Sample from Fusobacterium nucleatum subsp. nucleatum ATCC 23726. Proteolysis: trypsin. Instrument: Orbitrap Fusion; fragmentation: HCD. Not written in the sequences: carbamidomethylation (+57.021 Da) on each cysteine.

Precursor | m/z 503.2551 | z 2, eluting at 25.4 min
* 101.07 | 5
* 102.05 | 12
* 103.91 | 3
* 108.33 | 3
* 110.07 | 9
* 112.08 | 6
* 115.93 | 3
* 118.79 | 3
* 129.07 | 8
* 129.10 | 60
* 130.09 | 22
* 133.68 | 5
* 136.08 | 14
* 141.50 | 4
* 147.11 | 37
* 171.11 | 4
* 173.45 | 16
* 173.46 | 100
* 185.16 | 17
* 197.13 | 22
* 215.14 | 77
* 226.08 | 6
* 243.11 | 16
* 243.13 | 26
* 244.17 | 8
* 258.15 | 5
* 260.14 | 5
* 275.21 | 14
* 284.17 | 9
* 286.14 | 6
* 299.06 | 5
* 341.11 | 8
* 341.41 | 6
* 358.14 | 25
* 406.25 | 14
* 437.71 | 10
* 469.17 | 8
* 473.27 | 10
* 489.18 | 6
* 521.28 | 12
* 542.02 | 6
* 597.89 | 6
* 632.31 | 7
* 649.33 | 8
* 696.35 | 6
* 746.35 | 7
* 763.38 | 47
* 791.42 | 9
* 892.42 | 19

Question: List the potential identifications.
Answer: LENQDMKK, 99%

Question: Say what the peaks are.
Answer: 101.07 [imm Q] | 102.05 [imm E] | 129.10 [y1-H2O] | 130.09 [y1-NH3] | 147.11 [y1] | 215.14 [a2] | 243.11 [NQ internal] | 243.13 [b2] | 260.14 [MK internal] | 275.21 [y2] | 358.14 [NQD internal] | 406.25 [y3] | 437.71 [y7-H2O²⁺] | 489.18 [NQDM internal] | 521.28 [y4] | 632.31 [y5-NH3] | 649.33 [y5] | 746.35 [y6-NH3] | 763.38 [y6] | 892.42 [y7]

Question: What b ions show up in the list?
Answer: b2.

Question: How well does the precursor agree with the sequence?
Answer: The calculated m/z comes out at 503.2553, for an error of -0.4 ppm.

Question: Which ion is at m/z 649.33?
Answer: For m/z 649.33, the assignment is y5: the last 5 residues (QDMKK), charge 1+.

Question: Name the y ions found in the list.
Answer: y1, y2, y3, y4, y5, y6 and y7.